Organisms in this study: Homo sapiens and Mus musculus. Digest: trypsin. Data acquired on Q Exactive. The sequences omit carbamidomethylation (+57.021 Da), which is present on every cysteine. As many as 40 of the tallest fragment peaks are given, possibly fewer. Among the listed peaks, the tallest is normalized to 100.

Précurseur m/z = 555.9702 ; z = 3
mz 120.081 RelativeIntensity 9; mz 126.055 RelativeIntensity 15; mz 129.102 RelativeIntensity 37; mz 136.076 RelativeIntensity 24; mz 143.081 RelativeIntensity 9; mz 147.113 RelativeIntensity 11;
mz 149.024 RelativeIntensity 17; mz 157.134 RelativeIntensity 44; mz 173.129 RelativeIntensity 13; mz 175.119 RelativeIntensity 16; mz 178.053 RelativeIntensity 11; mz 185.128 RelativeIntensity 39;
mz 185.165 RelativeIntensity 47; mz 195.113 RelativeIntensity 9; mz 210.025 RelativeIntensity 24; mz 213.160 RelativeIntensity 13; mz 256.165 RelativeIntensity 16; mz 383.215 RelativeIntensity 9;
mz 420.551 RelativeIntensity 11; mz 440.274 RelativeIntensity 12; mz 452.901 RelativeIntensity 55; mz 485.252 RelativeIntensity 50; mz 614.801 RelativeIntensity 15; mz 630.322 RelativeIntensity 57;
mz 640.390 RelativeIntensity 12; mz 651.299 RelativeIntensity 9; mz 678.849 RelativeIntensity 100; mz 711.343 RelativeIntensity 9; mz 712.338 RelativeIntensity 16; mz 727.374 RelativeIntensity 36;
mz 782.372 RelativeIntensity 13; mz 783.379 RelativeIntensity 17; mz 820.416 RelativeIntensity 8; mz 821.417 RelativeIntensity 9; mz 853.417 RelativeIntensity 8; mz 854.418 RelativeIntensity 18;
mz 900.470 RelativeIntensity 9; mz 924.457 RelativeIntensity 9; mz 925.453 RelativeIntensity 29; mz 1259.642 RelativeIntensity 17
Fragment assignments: 129.102 is y(1)-H2O; 136.076 is imm(Y); 147.113 is y(1); 185.165 is a(2); 213.160 is b(2); 440.274 is y(3); 452.901 is y(11)³⁺; 485.252 is y(12)³⁺; 630.322 is y(10)²⁺; 640.390 is y(5); 651.299 is PPPEET internal; 678.849 is y(11)²⁺; 727.374 is y(12)²⁺; 1259.642 is y(10)
Leading candidate: LVPPPEETYSLHRK [90%]
Modifications: none
Formula: C76H120N20O22
Mass error: +0.1 ppm
Matched intensity: 54%
Backbone bonds with an ion: 6 of 13
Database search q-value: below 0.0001
Source protein: Atypical kinase COQ8A, mitochondrial (COQ8A, Q8NI60)
Residues: 599-612
Observed mass: 1664.889 Da
Residues the ladder does not order: L1-V2, P5-Y9, S10-L11, H12-R13